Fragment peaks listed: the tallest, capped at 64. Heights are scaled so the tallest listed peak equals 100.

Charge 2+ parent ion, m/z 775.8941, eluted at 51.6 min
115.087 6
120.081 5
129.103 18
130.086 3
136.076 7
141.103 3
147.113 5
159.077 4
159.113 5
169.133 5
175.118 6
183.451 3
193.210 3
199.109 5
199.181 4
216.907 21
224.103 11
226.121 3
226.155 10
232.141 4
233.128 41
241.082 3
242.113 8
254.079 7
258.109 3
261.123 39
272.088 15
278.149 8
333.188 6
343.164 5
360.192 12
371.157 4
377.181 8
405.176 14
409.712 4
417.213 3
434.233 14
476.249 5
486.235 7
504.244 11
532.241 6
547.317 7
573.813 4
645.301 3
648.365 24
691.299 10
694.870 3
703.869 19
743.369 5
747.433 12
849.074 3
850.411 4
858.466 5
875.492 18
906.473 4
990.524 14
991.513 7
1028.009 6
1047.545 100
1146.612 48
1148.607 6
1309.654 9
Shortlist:
1. GSPYVGDQVTLTTGR [0.99]
Monoisotopic mass: 1549.7736 Da
Precursor error: +0.0 ppm
Share of listed intensity explained: 71%
Source protein: Dihydrolipoamide S-succinyltransferase (Dlst, A0A1Y7VN44)
Residues: 22-36
Species: Mus musculus
Residues whose order the peaks leave open: G1-S2
Annotated peaks: 175.118 [y1], 232.141 [y2], 333.188 [y3], 434.233 [y4], 547.317 [y5], 648.365 [y6], 747.433 [y7], 875.492 [y8], 990.524 [y9], 1047.545 [y10], 1146.612 [y11], 573.813 [y11++], 1309.654 [y12], 703.869 [y13++], 242.113 [b3], 405.176 [b4], 504.244 [b5], 417.213 [y4-NH3], 858.466 [y8-NH3], 694.870 [y13-H2O++], 224.103 [b3-H2O], 486.235 [b5-H2O], 377.181 [a4], 476.249 [a5], 159.077 [internal TG], 233.128 [internal PY-CO], 261.123 [internal PY], 360.192 [internal PYV], 532.241 [internal PYVGD], 136.076 [Y immonium]

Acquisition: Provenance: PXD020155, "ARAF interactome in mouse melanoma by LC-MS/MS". Derived from Mus musculus. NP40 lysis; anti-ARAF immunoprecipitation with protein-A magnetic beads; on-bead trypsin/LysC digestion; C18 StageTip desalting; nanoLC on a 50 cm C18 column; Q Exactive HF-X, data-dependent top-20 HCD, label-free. Conditions of this sample: strain: NRAS-mutated mouse melanoma cells; material: cultured melanoma cells; medium: HAM F-12 with 10% fetal bovine serum; extract: anti-ARAF immunoprecipitation, on-bead tryptic digest. The protease used was trypsin. MS instrument: Q Exactive HF-X | fragmentation: HCD.